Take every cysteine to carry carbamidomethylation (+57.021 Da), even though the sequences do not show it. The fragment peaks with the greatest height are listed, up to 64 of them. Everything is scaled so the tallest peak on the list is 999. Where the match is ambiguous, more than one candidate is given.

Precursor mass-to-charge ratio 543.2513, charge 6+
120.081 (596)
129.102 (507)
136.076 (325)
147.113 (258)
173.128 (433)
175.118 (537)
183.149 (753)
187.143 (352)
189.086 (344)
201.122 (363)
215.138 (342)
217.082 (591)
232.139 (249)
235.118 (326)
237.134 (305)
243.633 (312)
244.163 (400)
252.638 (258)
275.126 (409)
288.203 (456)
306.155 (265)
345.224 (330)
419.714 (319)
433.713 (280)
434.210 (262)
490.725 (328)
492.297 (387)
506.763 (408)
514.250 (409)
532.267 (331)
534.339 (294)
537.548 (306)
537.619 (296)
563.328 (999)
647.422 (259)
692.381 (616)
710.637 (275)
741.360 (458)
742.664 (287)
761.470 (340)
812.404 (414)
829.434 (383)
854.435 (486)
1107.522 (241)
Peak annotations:
| m/z | ion |
|---|---|
| 175.118 | y1 +R |
| 232.139 | y2 +G |
| 345.224 | y3 +L |
| 492.297 | y4 +F |
| 563.328 | y5 +A |
| 692.381 | y6 +E |
| 1107.522 | y9 +YDH |
| 742.664 | y19 3+ |
| 237.134 | b2 +VH |
| 532.267 | b5 +HGT |
| 829.434 | b8 +PLS |
| 812.404 | y7-NH3 |
| 514.250 | b5-H2O |
| 306.155 | b6-H2O 2+ |
| 120.081 | imm. F |
| 136.076 | imm. Y |
Putative peptide: VHHGTPLSEAPHDDAHGNFQYDHEAFLGR [good, 90%]
Mass error: -2.2 ppm
Explained intensity: 39%
Bonds covered: 11 of 28
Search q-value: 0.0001
Residues whose order the peaks leave open: V1-H2, H3-T5, P6-S8, E9-A10, P11-Q20, Y21-H23

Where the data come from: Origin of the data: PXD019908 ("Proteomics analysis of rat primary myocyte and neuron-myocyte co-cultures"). The sample under study is from Rattus norvegicus. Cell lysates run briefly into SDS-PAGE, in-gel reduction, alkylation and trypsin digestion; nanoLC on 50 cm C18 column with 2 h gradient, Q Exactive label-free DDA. Enzymatic digestion was performed using trypsin. Mass spectrometer used: Q Exactive.